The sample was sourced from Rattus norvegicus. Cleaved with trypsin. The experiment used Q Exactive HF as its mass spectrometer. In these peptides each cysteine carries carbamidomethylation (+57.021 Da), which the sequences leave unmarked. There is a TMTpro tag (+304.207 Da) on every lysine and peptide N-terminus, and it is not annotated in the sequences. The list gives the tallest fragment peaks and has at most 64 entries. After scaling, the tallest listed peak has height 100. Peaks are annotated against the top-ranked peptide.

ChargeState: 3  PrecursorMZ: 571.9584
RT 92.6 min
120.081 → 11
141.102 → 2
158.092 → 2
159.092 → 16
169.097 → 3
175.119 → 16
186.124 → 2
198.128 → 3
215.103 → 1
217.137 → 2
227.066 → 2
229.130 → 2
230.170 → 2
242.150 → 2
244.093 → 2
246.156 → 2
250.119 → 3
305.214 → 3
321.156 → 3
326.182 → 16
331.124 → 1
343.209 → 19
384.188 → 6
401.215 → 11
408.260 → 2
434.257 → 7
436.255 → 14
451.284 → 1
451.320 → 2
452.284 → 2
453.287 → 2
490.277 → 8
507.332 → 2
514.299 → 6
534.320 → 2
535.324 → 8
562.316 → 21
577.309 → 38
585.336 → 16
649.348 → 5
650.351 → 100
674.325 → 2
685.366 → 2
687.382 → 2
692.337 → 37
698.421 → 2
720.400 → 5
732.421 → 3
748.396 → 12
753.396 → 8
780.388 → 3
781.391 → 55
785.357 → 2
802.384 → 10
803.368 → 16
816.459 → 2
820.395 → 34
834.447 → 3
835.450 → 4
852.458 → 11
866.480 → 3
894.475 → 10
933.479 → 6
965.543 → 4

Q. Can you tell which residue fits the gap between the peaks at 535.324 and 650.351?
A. Subtraction gives 115.027, which matches the residue mass of aspartate (D) (115.027).

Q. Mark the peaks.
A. y1 (175.119), y2 (246.156), y3 (343.209), y4 (490.277), y5 (577.309), y6 (692.337), y7 (820.395), y8 (933.479), b1 (436.255), b2 (535.324), b3 (650.351), b4 (781.391), b5 (894.475), y1-NH3 (158.092), y2-NH3 (229.130), y3-NH3 (326.182), y6-H2O (674.325), y7-H2O (802.384), y7-NH3 (803.368), a1 (408.260), a2 (507.332), a4 (753.396), a5 (866.480), int(PA-CO) (141.102), int(PA) (169.097), int(VD) (215.103), int(LQ) (242.150), int(QD) (244.093), int(QDS) (331.124), F immonium (120.081), tag ion (305.214)

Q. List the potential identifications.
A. MVDMLQDSFPAR (confident, 99%)

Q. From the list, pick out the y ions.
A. y1, y2, y3, y4, y5, y6, y7 and y8.

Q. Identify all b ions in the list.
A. b1, b2, b3, b4 and b5.